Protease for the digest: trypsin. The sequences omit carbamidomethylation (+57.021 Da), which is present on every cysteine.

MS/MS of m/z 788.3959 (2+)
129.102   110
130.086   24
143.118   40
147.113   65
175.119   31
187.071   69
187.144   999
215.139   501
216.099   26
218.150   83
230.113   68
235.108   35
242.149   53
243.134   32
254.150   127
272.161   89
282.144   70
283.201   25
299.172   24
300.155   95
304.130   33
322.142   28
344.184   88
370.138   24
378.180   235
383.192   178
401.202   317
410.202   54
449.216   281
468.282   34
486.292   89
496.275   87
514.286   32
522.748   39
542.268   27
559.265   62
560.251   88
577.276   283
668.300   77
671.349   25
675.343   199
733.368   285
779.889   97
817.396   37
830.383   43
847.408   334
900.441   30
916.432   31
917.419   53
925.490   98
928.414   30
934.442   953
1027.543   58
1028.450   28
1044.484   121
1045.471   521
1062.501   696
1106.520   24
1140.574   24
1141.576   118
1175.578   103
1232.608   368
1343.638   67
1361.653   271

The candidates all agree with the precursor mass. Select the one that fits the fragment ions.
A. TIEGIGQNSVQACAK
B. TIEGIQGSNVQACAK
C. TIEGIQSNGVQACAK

C, i.e. TIEGIQSNGVQACAK. Matched b and y ions by option: 14 for A, 15 for B and 17 for C.

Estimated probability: 99%
Annotated peaks:
129.102,y1-18
130.086,y1-17
147.113,y1
187.071,int(EG)
187.144,a2
215.139,b2
216.099,int(QS)
218.150,y2
242.149,int(IQ)
243.134,int(IE)
282.144,int(IEG-18)
299.172,int(GIQ)
300.155,int(IEG)
344.184,b3
378.180,y3
383.192,b4-18
401.202,b4
449.216,y4
486.292,a5
496.275,b5-18
514.286,b5
522.748,y10-18^2
560.251,y5-17
577.276,y5
733.368,y7
779.889,parent-17^2
830.383,y8-17
847.408,y8
900.441,b9
916.432,y9-18
917.419,y9-17
934.442,y9
1044.484,y10-18
1045.471,y10-17
1062.501,y10
1175.578,y11
1232.608,y12
1343.638,y13-18
1361.653,y13